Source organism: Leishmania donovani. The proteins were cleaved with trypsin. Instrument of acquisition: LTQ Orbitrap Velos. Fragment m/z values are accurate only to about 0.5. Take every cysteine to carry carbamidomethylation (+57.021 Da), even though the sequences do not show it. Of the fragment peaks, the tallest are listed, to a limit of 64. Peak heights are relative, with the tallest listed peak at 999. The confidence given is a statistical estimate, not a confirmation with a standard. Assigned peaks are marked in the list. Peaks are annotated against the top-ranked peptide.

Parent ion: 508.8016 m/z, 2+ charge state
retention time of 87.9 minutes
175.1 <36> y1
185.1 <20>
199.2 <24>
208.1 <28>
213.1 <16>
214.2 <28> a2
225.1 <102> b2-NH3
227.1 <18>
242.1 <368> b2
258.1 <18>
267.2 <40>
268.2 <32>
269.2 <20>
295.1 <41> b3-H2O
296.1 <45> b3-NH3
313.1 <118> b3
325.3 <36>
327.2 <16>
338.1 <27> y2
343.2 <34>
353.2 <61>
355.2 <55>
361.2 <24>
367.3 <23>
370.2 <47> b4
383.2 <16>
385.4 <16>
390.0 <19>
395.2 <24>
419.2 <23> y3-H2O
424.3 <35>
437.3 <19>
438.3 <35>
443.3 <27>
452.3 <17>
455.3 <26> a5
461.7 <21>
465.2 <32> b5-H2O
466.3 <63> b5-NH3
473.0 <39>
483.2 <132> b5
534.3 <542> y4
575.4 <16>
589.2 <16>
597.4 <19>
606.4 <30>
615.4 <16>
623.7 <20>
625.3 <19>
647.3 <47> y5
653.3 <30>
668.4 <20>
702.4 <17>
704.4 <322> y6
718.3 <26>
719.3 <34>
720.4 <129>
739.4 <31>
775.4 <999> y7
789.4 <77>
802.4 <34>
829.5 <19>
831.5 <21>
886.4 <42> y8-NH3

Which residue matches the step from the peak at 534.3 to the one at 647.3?
Gap 113.0: leucine or isoleucine (L/I), residue mass 113.1.

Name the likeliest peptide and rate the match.
IQAGLPVYR
How sure: 0.99

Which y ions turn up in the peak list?
y1, y2, y4, y5, y6 and y7.

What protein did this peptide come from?
Alanine--tRNA ligase (CGC20_16100, A0A3Q8ICG8), residues 664 to 672.

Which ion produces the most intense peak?
That's y7 at m/z 775.4, in other words the last 7 residues (AGLPVYR), charge 1+.

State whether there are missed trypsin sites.
None present.